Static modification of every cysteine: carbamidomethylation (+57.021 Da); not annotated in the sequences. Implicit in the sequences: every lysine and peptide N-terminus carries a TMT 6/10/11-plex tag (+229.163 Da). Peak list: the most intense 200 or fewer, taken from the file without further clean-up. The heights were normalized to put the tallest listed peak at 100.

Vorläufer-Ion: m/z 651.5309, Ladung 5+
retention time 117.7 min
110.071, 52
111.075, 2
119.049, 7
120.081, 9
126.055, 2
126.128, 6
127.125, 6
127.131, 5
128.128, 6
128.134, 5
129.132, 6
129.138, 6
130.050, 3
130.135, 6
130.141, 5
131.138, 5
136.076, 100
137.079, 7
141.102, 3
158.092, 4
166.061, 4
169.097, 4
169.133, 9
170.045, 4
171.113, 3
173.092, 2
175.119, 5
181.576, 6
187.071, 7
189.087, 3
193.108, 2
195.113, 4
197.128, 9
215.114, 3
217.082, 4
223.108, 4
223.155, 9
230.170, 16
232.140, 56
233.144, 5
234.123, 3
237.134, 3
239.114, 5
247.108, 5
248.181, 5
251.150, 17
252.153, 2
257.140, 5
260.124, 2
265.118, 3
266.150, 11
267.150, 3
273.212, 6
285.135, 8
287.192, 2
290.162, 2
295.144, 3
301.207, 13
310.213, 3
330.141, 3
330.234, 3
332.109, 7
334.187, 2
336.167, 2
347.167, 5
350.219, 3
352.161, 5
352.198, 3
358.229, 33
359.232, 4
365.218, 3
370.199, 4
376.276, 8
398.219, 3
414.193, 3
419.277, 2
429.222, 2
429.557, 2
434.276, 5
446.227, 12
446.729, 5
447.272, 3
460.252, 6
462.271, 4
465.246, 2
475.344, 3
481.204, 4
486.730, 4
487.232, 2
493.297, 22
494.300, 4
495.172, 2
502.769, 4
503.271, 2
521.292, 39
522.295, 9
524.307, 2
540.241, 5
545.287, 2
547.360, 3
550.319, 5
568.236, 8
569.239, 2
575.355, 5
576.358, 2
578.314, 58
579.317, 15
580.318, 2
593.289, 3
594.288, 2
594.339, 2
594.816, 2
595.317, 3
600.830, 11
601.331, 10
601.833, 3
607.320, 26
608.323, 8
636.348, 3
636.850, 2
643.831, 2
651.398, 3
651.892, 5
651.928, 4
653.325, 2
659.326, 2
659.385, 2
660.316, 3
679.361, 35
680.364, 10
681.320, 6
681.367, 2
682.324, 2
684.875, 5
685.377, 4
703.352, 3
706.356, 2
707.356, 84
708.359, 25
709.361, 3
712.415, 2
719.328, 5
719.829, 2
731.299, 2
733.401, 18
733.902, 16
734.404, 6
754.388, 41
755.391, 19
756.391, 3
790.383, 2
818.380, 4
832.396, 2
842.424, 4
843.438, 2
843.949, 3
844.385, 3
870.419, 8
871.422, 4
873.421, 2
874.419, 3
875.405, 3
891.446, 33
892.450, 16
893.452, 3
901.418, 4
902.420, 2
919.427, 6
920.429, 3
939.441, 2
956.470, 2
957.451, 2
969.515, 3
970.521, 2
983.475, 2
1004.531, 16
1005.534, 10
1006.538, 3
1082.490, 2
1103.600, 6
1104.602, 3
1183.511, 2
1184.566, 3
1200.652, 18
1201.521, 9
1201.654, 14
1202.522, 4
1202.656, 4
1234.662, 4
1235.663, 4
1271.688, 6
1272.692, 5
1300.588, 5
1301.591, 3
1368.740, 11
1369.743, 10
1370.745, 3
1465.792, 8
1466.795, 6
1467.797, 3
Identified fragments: 110.071 [Imm-H], 111.075 [Imm-H+i], 120.081 [Imm-F], 126.128 [tag reporter], 127.125 [tag reporter], 127.131 [tag reporter], 128.128 [tag reporter], 128.134 [tag reporter], 129.132 [tag reporter], 129.138 [tag reporter], 130.135 [tag reporter], 130.141 [tag reporter], 131.138 [tag reporter], 136.076 [Imm-Y], 137.079 [Imm-Y+i], 141.102 [int PA-CO], 158.092 [y1-NH3], 169.097 [int PA], 169.133 [int PV-CO], 175.119 [y1], 187.071 [int GE], 189.087 [int SE-CO], 195.113 [int PP], 197.128 [int PV], 215.114 [y2-NH3], 217.082 [int SE], 223.155 [int HL-CO], 230.170 [whole tag], 232.140 [y2], 233.144 [y2+i], 237.134 [int VH], 239.114 [int HT], 251.150 [int HL], 252.153 [int HL+i], 257.140 [int HF-CO], 266.150 [int PPA], 267.150 [int FF-CO], 273.212 [a1], 285.135 [int HF], 295.144 [int FF], 301.207 [b1], 310.213 [int PVL], 330.141 [y3-NH3], 330.234 [a2], 332.109 [int SED], 334.187 [int LHT-H2O], 336.167 [int HTP], 347.167 [y3], 350.219 [int VHL], 352.161 [int DVH], 352.198 [int LHT], 358.229 [b2], 359.232 [b2+i], 365.218 [int PAPV], 398.219 [int LHF], 446.227 [y7²⁺], 446.729 [y7²⁺+i], 447.272 [int PVLH], 460.252 [y4], 462.271 [int PPAPV], 465.246 [int DVHL], 481.204 [int EDVH], 493.297 [a3], 494.300 [a3+i], 495.172 [int YSED], 502.769 [y8²⁺], 503.271 [y8²⁺+i], 521.292 [b3], 522.295 [b3+i], 545.287 [int LHFF], 550.319 [a4], 575.355 [int PPAPVL], 576.358 [int PPAPVL+i], 578.314 [b4], 579.317 [b4+i], 580.318 [b4+2i], 594.339 [int PVLHF], 600.830 [y10²⁺], 601.331 [y10²⁺+i], 601.833 [y10²⁺+2i], 607.320 [y5], 608.323 [y5+i], 636.348 [y11²⁺], 636.850 [y11²⁺+i], 679.361 [a5], 680.364 [a5+i], 681.367 [a5+2i], 684.875 [y12²⁺], 685.377 [y12²⁺+i], 707.356 [b5], 708.359 [b5+i], 709.361 [b5+2i], 719.328 [b11²⁺], 719.829 [b11²⁺+i], 733.401 [y13²⁺], 733.902 [y13²⁺+i], 734.404 [y13²⁺+2i], 754.388 [y6], 755.391 [y6+i], 756.391 [y6+2i], 842.424 [a6], 870.419 [b6], 871.422 [b6+i], 874.419 [y7-NH3], 891.446 [y7], 892.450 [y7+i], 893.452 [y7+2i], 939.441 [b7-H2O], 957.451 [b7], 1004.531 [y8], 1005.534 [y8+i], 1006.538 [y8+2i], 1103.600 [y9], 1104.602 [y9+i], 1183.511 [b9-H2O], 1200.652 [y10], 1201.521 [b9], 1201.654 [y10+i], 1202.522 [b9+i], 1202.656 [y10+2i], 1271.688 [y11], 1272.692 [y11+i], 1300.588 [b10], 1301.591 [b10+i], 1368.740 [y12], 1369.743 [y12+i], 1370.745 [y12+2i], 1465.792 [y13], 1466.795 [y13+i], 1467.797 [y13+2i]
Top candidate: AGYGEYSEDVHLHTPPAPVLHFFLDGR, probability 99%
Chemical formula: C148[13C]4H218N37[15N]O42 | Calculated monoisotopic mass: 3252.6195 Da | Precursor error: -0.4 ppm | Matched intensity: 86% | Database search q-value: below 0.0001 | Protein: Tripartite motif-containing protein 46 (Trim46, Q7TNM2) | Position in protein: 512-538 | Taxon: Mus musculus | Stretches of unproven order: E8-D9, L12-T14

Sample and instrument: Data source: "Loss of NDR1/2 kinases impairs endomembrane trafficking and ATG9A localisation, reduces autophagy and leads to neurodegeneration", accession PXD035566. Origin (species): Mus musculus. The protein sample was treated with trypsin for digestion. Spectra from Orbitrap Eclipse, fragmentation method HCD.